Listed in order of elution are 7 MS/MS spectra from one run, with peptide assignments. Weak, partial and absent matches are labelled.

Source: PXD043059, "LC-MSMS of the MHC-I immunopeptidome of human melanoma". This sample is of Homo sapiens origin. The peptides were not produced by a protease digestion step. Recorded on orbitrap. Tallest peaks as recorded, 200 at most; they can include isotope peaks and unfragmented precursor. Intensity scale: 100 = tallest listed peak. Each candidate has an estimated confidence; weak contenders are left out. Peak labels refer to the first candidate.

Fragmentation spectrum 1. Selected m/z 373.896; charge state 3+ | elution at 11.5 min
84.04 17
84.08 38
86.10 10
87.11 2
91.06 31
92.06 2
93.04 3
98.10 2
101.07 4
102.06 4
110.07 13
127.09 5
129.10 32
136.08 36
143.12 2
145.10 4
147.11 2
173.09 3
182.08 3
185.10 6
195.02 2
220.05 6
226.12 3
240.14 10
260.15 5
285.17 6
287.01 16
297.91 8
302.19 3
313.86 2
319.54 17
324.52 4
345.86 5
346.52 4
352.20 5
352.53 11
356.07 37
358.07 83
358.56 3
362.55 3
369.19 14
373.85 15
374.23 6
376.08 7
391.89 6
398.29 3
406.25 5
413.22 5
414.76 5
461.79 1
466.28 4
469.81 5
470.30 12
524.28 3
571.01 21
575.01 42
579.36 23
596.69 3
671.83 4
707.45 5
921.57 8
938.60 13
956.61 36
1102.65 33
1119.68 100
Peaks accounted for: y(1) +Y (182.08), y(3) +RK (466.28), y(4) +I (579.36), y(5) +K (707.45), b(2) +RQ (285.17), b(3) +Q (413.22), b(7) (938.60), b(7)²⁺ (469.81), b(7)-NH3 (921.57), imm. Q-NH3 (84.04), imm. K-NH3 (84.08), imm. L/I (86.10), imm. Q (101.07), imm. Y (136.08)
Candidates:
* RQQKIRKY, probability 0.90
Theoretical neutral mass: 1118.6673 Da
Matched intensity: 21%

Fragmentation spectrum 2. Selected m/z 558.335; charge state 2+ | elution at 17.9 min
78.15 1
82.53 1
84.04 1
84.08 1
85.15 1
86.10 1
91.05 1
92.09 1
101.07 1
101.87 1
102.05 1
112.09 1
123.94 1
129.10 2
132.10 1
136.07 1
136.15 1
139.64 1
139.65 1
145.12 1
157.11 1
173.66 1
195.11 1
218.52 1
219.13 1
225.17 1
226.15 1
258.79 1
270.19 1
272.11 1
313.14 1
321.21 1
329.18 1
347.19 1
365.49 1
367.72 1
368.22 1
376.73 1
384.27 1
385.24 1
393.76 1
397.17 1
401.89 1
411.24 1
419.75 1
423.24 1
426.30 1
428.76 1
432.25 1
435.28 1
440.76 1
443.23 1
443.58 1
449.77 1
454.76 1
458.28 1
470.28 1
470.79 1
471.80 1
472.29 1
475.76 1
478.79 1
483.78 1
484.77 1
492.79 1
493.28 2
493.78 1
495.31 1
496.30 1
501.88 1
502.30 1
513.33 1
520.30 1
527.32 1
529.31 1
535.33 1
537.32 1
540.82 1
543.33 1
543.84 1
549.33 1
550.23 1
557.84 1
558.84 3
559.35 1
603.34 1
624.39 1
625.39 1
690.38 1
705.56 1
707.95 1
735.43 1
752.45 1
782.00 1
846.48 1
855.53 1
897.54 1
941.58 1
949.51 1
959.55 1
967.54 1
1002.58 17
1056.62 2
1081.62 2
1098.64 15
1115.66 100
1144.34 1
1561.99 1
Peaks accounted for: no ion series assigned
Candidates: not identified

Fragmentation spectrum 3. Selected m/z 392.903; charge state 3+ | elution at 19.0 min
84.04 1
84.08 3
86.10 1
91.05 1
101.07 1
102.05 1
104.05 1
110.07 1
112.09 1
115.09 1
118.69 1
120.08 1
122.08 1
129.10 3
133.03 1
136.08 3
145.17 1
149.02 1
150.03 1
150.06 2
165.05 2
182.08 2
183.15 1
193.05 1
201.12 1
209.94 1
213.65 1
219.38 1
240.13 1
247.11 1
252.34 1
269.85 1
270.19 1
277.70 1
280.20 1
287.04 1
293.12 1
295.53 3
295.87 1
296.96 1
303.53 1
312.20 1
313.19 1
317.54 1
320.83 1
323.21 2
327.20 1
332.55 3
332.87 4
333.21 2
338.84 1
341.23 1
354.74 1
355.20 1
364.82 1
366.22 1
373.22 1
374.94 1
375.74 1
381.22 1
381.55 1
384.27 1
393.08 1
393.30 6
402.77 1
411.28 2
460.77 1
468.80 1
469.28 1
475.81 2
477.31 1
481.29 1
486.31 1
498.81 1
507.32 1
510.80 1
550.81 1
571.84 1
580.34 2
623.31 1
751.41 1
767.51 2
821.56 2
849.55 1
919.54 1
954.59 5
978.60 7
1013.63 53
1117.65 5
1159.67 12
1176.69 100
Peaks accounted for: y(1) +Y (182.08), y(5) (623.31), y(6) +K (751.41), y(8)²⁺ +IR (510.80), b(2) +RI (270.19), b(3)²⁺ +R (213.65), b(4)²⁺ +K (277.70), b(6) +GR (767.51), y(2)-H2O (293.12), b(6)-NH3²⁺ (375.74), b(7)-NH3 (849.55), b(8)-NH3 (978.60), precursor (1176.69), imm. E-H2O (84.04), imm. K-NH3 (84.08), imm. L/I (86.10), imm. E (102.05), imm. R-NH3 (112.09), imm. Y (136.08)
Candidates:
* RIRKGRVEY, probability 0.90
Theoretical neutral mass: 1175.6887 Da
Matched intensity: 49%

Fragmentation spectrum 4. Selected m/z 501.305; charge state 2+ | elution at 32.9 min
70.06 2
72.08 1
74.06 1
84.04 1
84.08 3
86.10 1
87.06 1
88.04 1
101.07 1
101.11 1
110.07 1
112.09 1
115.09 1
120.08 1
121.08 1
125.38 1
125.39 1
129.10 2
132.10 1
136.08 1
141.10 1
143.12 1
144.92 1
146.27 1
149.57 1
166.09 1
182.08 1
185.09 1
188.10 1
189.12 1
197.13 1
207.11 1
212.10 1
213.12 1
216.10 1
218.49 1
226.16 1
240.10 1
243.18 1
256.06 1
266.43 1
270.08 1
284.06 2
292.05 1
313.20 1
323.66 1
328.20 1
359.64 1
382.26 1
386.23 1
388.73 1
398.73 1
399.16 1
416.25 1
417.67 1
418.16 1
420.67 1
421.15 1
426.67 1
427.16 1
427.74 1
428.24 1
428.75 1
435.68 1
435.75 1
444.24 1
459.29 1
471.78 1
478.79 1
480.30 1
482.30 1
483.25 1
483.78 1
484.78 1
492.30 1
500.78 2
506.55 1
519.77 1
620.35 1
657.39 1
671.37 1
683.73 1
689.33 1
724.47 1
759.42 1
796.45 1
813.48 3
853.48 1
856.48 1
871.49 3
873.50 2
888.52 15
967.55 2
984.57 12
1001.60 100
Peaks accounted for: y(1) +L (132.10), y(2) +G (189.12), y(6) (620.35), y(7)²⁺ +R (388.73), y(8) +P (873.50), b(2) +KP (226.16), b(3) +R (382.26), b(6) +GFA (657.39), b(7) +R (813.48), b(8)²⁺ +G (435.75), y(3)-NH3 (328.20), y(7)-NH3 (759.42), y(8)-NH3 (856.48), y(8)-NH3²⁺ (428.75), b(7)-NH3 (796.45), b(7)-NH3²⁺ (398.73), b(8)-NH3 (853.48), a(1) (101.11), precursor-H2O²⁺ (492.30), precursor (1001.60), imm. P (70.06), imm. K-NH3 (84.08), imm. L/I (86.10), imm. R-NH3 (112.09), imm. F (120.08), imm. F M+1 (121.08)
Candidates:
* KPRGFARGL, probability 0.90
Theoretical neutral mass: 1000.5930 Da
Matched intensity: 70%

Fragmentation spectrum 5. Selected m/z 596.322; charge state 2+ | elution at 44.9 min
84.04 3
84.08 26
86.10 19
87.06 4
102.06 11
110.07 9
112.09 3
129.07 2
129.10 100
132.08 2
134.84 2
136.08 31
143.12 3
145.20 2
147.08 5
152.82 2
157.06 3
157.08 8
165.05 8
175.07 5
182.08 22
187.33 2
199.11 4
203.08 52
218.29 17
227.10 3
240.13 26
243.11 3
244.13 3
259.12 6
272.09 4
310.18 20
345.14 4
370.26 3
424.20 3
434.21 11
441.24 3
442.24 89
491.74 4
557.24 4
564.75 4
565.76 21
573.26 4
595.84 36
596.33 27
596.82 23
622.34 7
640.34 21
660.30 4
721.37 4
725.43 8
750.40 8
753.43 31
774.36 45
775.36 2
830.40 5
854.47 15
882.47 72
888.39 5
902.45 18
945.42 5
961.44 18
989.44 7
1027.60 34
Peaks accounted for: y(1) +Y (182.08), y(2) +K (310.18), y(6) (750.40), b(4) (442.24), b(6) +PT (640.34), b(7) +L (753.43), b(8) +E (882.47), b(6)-H2O (622.34), a(7) (725.43), imm. E-H2O (84.04), imm. K-NH3 (84.08), imm. L/I (86.10), imm. E (102.06), imm. R-NH3 (112.09), imm. Y (136.08)
Candidates:
* RVADPTLEKY, probability 0.99
Theoretical neutral mass: 1190.6295 Da
Matched intensity: 39%

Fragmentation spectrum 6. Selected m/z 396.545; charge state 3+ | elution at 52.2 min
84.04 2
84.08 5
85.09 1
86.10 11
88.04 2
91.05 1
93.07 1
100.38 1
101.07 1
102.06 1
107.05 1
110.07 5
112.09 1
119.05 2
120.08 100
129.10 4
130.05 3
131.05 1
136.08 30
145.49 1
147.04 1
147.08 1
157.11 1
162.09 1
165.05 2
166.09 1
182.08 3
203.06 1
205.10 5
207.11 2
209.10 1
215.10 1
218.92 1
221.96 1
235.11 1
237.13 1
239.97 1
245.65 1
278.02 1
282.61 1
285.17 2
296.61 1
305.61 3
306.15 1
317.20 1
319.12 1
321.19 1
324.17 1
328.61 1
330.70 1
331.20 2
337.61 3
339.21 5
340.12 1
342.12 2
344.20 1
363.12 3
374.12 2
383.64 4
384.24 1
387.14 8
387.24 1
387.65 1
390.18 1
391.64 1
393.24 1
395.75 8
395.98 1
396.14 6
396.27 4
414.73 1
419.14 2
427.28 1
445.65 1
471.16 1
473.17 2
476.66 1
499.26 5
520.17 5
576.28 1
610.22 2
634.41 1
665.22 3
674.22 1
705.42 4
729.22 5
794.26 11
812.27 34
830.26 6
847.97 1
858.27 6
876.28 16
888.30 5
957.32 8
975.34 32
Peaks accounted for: y(1) +Y (182.08), y(3) +HA (390.18), y(5) +SV (576.28), b(2) +RQ (285.17), b(3) +V (384.24), b(4) +D (499.26), y(2)-H2O (235.11), imm. Q-NH3 (84.04), imm. L/I (86.10), imm. D (88.04), imm. Q (101.07), imm. H (110.07), imm. R-NH3 (112.09), imm. Y (136.08)
Candidates:
* RQVDLSVHAY, probability 0.90
Theoretical neutral mass: 1186.6095 Da
Matched intensity: 16%

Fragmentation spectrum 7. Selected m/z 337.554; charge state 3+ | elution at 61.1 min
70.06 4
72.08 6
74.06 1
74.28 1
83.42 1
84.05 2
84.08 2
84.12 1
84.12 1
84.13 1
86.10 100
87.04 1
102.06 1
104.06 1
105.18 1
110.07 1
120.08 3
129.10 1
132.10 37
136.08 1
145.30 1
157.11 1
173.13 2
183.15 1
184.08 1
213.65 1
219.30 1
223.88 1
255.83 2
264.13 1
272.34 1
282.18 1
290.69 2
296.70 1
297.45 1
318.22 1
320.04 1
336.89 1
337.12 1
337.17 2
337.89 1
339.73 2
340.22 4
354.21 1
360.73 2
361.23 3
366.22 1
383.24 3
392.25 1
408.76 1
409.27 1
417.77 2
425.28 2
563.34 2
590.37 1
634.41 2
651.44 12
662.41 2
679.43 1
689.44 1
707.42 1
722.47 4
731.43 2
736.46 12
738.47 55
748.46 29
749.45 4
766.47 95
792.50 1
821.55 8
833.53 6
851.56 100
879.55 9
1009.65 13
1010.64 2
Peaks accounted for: y(1) +L (132.10), b(3)²⁺ +RLR (213.65), b(5)²⁺ +PG (290.69), b(6) +V (679.43), b(6)²⁺ (340.22), b(7) +S (766.47), b(8) +I (879.55), b(3)-NH3 (409.27), b(5)-NH3 (563.34), b(5)-NH3²⁺ (282.18), b(6)-NH3 (662.41), b(7)-H2O (748.46), b(7)-NH3 (749.45), a(6) (651.44), a(7) (738.47), a(8) (851.56), precursor (1010.64), imm. P (70.06), imm. V (72.08), imm. L/I (86.10)
Candidates:
* RLRPGVSIL, probability 0.60
* GRRIPVSLL, probability 0.40